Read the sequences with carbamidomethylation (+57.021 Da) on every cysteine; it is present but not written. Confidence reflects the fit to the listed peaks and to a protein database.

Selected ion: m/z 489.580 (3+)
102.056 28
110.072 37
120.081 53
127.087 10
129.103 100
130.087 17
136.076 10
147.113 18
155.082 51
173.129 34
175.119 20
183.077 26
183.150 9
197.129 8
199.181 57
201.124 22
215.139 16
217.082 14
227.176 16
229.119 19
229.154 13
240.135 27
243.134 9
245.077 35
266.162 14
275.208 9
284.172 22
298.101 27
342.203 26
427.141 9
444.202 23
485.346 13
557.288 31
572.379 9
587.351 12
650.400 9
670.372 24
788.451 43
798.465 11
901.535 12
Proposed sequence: [-17.0265]-QADEIEKILCHK
ID confidence: 99%
Formula: C63H103N17O21S | Monoisotopic mass: 1465.7235 Da | Share of listed intensity explained: 46% | Protein match: Actin-related protein 2/3 complex subunit 4 (ARPC4, P59998) | Neutral mass: 1465.718 Da
Interpreted peaks: 102.06 [Imm-E], 110.07 [Imm-H], 129.10 [y1-H2O+], 130.09 [y1-NH3+], 147.11 [y1+], 155.08 [a2+], 183.08 [b2+], 266.16 [y2-H2O+], 284.17 [y2+], 298.10 [b3+], 444.20 [y3+], 557.29 [y4+], 670.37 [y5+], 798.47 [y6+]

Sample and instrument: Origin (species): Homo sapiens. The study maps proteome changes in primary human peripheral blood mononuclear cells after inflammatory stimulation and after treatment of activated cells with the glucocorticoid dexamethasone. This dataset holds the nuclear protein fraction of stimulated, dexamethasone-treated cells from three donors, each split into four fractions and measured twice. Recorded for this sample: material: peripheral blood mononuclear cells; treatment: inflammatory stimulation plus dexamethasone; extract: nuclear proteins; method: Q Exactive LC-MS/MS. Digested with trypsin. Note that fragmentation was by HCD.